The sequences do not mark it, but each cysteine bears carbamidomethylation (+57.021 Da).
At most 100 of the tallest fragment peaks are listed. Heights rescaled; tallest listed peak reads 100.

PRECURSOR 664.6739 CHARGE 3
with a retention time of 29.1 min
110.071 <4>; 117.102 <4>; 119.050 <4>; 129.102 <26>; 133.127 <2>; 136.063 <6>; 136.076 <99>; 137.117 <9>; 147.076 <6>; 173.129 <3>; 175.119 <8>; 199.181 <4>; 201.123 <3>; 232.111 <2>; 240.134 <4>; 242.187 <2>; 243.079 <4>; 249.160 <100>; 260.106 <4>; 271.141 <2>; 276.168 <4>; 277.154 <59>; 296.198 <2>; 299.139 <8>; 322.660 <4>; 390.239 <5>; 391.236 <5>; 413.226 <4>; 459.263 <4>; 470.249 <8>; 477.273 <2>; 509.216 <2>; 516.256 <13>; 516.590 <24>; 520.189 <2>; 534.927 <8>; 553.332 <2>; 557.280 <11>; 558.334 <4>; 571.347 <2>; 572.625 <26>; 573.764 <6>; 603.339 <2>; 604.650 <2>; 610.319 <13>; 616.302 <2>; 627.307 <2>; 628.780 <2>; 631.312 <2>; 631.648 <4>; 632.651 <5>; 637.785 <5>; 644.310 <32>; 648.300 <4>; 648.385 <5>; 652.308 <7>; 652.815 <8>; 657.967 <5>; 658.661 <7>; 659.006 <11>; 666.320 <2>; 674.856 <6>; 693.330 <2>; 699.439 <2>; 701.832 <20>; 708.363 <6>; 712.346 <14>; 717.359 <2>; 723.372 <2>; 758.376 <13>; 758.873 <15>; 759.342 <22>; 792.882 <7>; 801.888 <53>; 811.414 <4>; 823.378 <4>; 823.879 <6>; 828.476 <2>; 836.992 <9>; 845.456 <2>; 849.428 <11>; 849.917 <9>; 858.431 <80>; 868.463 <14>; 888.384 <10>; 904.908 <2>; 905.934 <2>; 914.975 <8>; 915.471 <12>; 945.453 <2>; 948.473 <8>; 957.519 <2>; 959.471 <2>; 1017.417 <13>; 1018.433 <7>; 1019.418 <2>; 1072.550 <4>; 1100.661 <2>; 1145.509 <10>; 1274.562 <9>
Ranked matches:
1. YLLSLKEKEEDSSGHTR, 0.99
Formula: C85H138N24O31; Precursor mass error: +1.9 ppm; Share of listed intensity explained: 72%; Bonds covered: 16 of 16; Protein match: DNA mismatch repair protein Msh6 (MSH6, P52701); Species: Homo sapiens; Precursor neutral mass: 1991.000 Da; Order not shown by the fragments: none
Peak annotations: {"110.071": "imm. H", "136.076": "imm. Y", "173.129": "int LS-28", "175.119": "y1", "201.123": "int LS", "242.187": "int LK", "249.160": "a2", "276.168": "y2", "277.154": "b2", "322.660": "y6^2+", "390.239": "b3", "413.226": "y3", "459.263": "b4-18", "470.249": "y4", "477.273": "b4", "509.216": "y9^2+", "534.927": "y14^3+", "557.280": "y5", "572.625": "y15^3+", "610.319": "y16^3+", "628.780": "y11-18^2+", "637.785": "y11^2+", "644.310": "y6", "658.661": "p-18^3+", "659.006": "p-17^3+", "674.856": "b11^2+", "701.832": "y12^2+", "758.376": "y13^2+", "758.873": "y13^2+ 13C", "759.342": "y7", "792.882": "y14-18^2+", "801.888": "y14^2+", "849.428": "y15-18^2+", "849.917": "b15-18^2+", "858.431": "y15^2+", "888.384": "y8", "914.975": "y16^2+", "915.471": "y16^2+ 13C", "1017.417": "y9", "1145.509": "y10", "1274.562": "y11"}

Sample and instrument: Organism of origin: Homo sapiens. The sample: extract: whole proteome; method: triplex SILAC (light/medium/heavy), basic reversed-phase fractionation, Q Exactive; silac mix: light DMSO, medium lenalidomide 1 uM, heavy lenalidomide 10 uM; fraction: 04. Peptides were produced with trypsin as the protease. Which fragmentation method? HCD.